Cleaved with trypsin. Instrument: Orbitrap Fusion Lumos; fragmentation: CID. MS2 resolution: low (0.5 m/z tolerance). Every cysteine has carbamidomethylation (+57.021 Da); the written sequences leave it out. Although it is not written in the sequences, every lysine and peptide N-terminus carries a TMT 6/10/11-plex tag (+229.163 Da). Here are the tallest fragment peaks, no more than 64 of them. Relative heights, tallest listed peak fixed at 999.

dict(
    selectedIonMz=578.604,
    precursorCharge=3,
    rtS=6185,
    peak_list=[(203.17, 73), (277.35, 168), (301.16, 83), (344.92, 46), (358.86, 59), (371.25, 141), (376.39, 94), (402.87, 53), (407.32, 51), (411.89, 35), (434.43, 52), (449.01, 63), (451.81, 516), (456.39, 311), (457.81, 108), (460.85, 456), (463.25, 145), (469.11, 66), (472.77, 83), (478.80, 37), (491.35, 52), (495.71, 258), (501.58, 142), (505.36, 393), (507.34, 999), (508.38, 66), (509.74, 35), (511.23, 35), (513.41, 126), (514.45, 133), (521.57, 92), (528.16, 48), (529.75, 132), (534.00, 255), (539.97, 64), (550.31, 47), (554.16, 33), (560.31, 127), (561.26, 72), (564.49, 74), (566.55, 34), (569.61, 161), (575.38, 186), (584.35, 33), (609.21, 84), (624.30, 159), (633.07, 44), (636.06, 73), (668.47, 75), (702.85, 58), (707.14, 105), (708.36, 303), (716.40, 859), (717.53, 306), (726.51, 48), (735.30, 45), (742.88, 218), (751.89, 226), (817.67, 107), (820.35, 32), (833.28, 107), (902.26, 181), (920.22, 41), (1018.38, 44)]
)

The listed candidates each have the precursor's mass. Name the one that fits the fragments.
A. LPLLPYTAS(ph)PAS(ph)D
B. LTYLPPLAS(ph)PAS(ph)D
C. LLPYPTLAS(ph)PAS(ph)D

C. The counts of b and y ions that match are 4 for A, 6 for B and 8 for C.

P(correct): 98%
Fragment matches:
- 203.17: y2-H3PO4
- 277.35: b3^2
- 301.16: y2
- 371.25: y4-H3PO4
- 456.39: b2
- 457.81: b6^2
- 469.11: y4
- 505.36: b7-H2O^2
- 514.45: b7^2
- 584.35: b9-H3PO4^2
- 609.21: y6-H3PO4
- 624.30: b9-H2O^2
- 633.07: b10-H3PO4^2
- 636.06: y5
- 668.47: b11-H3PO4^2
- 707.14: y6
- 708.36: b11-H2O^2
- 716.40: b4
- 751.89: b12-H3PO4^2
- 820.35: y7
- 1018.38: y9